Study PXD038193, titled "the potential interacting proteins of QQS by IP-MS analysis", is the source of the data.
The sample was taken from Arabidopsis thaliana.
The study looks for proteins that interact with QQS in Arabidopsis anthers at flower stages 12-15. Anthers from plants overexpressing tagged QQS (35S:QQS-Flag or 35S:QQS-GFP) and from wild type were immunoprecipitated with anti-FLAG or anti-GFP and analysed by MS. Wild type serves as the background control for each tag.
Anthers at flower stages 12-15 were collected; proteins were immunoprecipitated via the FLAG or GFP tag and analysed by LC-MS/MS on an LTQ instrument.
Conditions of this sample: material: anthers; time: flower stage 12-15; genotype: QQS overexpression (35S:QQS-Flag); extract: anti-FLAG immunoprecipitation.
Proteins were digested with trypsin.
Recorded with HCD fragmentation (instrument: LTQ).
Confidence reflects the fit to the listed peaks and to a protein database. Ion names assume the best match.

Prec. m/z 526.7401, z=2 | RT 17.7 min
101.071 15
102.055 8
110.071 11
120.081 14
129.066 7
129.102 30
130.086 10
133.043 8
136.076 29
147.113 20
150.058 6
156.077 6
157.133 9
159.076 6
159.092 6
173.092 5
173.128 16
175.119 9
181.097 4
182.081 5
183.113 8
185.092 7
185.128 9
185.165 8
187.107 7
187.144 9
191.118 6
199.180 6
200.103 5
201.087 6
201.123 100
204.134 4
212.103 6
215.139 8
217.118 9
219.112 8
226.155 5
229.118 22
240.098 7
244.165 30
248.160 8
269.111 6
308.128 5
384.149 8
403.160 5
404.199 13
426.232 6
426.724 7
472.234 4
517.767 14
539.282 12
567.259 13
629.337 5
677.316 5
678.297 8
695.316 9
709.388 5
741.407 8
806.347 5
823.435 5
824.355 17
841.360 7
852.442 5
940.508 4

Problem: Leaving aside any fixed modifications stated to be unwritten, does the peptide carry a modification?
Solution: Yes (carbamidomethylation on C6).

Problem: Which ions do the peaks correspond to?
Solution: 201.123 [a2] | 244.165 [y2] | 129.102 [y1-H2O] | 136.076 [immonium Y] | 229.118 [b2] | 147.113 [y1] | 824.355 [y6] | 101.071 [immonium Q] | 567.259 [y4] | 404.199 [y3] | 130.086 [y1-NH3] | 695.316 [y5] | 102.055 [immonium E] | 678.297 [y5-NH3] | 133.043 [immonium C(cam)] | 226.155 [y2-H2O] | 806.347 [y6-H2O]

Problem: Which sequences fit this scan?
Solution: {"DLEQYC[Carbamidomethyl]PK": "99%"}

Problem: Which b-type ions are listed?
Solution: b2.

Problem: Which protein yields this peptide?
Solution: Cinnamyl alcohol dehydrogenase 5 (CAD5, O49482), residues 109 to 116.

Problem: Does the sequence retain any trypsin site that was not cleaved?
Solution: No missed cleavages.